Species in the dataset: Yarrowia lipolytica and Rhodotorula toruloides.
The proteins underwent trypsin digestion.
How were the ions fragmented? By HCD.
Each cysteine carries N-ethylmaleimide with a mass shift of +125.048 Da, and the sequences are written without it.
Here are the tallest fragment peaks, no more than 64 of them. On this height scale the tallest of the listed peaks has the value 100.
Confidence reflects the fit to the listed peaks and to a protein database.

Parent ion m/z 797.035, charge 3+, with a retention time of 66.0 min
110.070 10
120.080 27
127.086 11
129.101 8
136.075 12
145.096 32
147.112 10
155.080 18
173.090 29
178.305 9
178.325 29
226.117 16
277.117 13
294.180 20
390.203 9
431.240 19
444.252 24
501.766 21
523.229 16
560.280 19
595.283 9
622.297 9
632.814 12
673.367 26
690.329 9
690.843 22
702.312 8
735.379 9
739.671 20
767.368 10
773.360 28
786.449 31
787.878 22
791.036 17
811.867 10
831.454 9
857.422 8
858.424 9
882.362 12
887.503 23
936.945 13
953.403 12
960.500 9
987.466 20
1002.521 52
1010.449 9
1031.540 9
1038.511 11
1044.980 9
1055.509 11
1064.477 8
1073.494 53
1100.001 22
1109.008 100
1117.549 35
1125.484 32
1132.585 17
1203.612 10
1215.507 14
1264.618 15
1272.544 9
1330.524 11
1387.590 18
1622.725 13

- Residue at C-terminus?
  The residue is lysine (K).

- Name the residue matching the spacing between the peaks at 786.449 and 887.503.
  Subtraction gives 101.054, which matches the residue mass of threonine (T) (101.048).

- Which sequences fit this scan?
  ATAGDTHLGGEDFDN(deam)TLLEHFK (secure)

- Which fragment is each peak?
  y20++: 1109.008
y19++: 1073.494
y8: 1002.521
y9: 1117.549
b12: 1125.484
a2: 145.096
y6: 786.449
b2: 173.090
y21+++: 773.360
F immonium: 120.080
y5: 673.367
y7++: 444.252
y7: 887.503
y20-H2O++: 1100.001
y8++: 501.766
y2: 294.180
y17++: 987.466
y20+++: 739.671
y3: 431.240
y4: 560.280
b2-H2O: 155.080
b14: 1387.590
precursor-H2O+++: 791.036
b3-H2O: 226.117
y10: 1264.618
y16++: 936.945
y14: 1622.725
y10++: 632.814
b8: 767.368
y1: 147.112
H immonium: 110.070
y14++: 811.867
y11++: 690.329
y18++: 1044.980
b11: 1010.449
b13: 1272.544
y19-H2O++: 1064.477
y1-H2O: 129.101